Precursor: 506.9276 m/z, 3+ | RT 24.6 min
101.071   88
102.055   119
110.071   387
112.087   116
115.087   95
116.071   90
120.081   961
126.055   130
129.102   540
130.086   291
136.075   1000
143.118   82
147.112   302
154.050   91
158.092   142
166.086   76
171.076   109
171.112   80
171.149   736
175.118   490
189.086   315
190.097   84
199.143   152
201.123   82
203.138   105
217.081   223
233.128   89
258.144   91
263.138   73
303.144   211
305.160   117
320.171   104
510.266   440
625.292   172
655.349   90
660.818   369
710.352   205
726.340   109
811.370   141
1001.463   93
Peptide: VVYRQFTDSTFR
Assignment confidence: confident, 99%
PTMs: none
Chemical formula: C69H103N19O20
Theoretical neutral mass: 1517.7627 Da
Error: -1.1 ppm
Share of listed intensity explained: 65%
Backbone bonds with an ion: 7 of 11
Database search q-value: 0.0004
Order not fixed by the main ion series: Y3-R4, Q5-F6, S9-F11
Fragment ions: 101.071 -> immonium Q; 112.087 -> immonium R-NH3; 120.081 -> immonium F; 136.075 -> immonium Y; 158.092 -> y1-NH3; 171.076 -> int ST-H2O; 171.149 -> a2; 175.118 -> y1; 189.086 -> int ST; 199.143 -> b2; 217.081 -> int TD; 263.138 -> int VY; 305.160 -> y2-NH3; 320.171 -> int YR; 510.266 -> y4; 625.292 -> y5; 660.818 -> y10++; 710.352 -> y11++; 726.340 -> y6; 1001.463 -> y8

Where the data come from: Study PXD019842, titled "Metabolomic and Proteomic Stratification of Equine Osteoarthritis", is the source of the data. The sample originates from Equus caballus. Conditions of this sample: material: synovial fluid; extract: ProteoMiner depleted. Protease for the digest: trypsin. The instrument in this experiment was Q Exactive.